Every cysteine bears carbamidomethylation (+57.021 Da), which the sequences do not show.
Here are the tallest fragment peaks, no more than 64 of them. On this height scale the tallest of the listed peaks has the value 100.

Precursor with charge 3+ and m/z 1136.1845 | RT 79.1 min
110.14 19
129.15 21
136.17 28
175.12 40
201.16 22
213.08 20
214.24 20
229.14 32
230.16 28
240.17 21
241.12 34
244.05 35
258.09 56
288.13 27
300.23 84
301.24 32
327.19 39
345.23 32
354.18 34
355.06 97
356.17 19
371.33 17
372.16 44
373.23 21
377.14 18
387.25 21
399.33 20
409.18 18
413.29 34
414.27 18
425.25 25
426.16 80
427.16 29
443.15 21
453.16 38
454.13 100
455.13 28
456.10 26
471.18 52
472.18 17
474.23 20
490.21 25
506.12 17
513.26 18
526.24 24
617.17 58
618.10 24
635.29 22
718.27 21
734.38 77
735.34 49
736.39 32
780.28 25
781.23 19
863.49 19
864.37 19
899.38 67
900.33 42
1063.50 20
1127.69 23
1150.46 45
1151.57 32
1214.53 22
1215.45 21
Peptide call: QENVYYYITTLNENYHM[Oxidation]PAM[Oxidation]PAGAEEGIR
Probability correct: 0.90
Next best: none in contention
PTMs: oxidation on M17 and oxidation on M20 | Molecular formula: C149H220N38O50S2 | Calculated monoisotopic mass: 3405.5282 Da | Share of listed intensity explained: 34% | Backbone bonds with an ion: 10 of 28 | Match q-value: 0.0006 | Measured neutral mass: 3405.532 Da | Order not shown by the fragments: Q1-E2, Y7-M17, P18-M20, P21-E25
Peak identities: 110.14 is imm. H; 136.17 is imm. Y; 175.12 is y1; 240.17 is b2-18; 241.12 is b2-17; 258.09 is b2; 288.13 is y2; 327.19 is y3-18; 345.23 is y3; 354.18 is b3-18; 372.16 is b3; 399.33 is b6(2+); 453.16 is b4-18; 471.18 is b4; 472.18 is b4+i; 474.23 is y4; 780.28 is b6-17; 864.37 is b14-18(2+); 899.38 is y9; 900.33 is y9+i; 1214.53 is y12; 1215.45 is y12+i

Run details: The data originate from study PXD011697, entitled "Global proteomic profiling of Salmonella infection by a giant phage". Sample organism: Salmonella phage SPN3US. Experimental condition: material: cells; medium: M9CA medium with glucose. The digestion used trypsin. The peptides were measured on Orbitrap Fusion Lumos. Expect fragment mass errors of up to 0.5 m/z.